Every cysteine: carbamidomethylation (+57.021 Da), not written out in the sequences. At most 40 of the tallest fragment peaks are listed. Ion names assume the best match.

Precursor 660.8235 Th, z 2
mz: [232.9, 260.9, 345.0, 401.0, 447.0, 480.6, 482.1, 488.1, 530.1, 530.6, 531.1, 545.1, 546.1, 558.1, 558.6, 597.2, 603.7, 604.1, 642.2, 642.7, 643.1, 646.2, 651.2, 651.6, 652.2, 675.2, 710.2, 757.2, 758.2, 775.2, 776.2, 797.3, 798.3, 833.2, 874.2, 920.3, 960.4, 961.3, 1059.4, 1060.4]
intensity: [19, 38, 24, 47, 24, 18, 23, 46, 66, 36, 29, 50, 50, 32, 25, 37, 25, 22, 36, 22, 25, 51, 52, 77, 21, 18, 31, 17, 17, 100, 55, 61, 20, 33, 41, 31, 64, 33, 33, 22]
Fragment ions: 401.0: y3+ | 488.1: y4+ | 545.1: y5+ | 646.2: y6+ | 775.2: y7+ | 874.2: y8+ | 558.6: y10++ | 447.0: b4+ | 675.2: b6+ | 833.2: b8+ | 920.3: b9+ | 757.2: y7-H2O+ | 758.2: b7-H2O+ or y7-NH3+ | 651.6: precursor-H2O++
Leading candidate: GFELVETGSPER (0.99)
PTMs: none | Elemental formula: C57H89N15O21 | Mass error: -2.5 ppm | Share of listed intensity explained: 39% | Cleavages seen: 7 of 11 | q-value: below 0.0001 | Residues whose order the peaks leave open: G1-F2, E3-L4, P10-R12

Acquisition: Organism: Rhizobium cf. leguminosarum. Sample details: material: whole cell lysate; treatment: sulfoquinovose. The proteins had been digested by trypsin. Mass spectrometer LTQ Orbitrap Elite, fragmentation CID. Fragment m/z values are accurate only to about 0.5.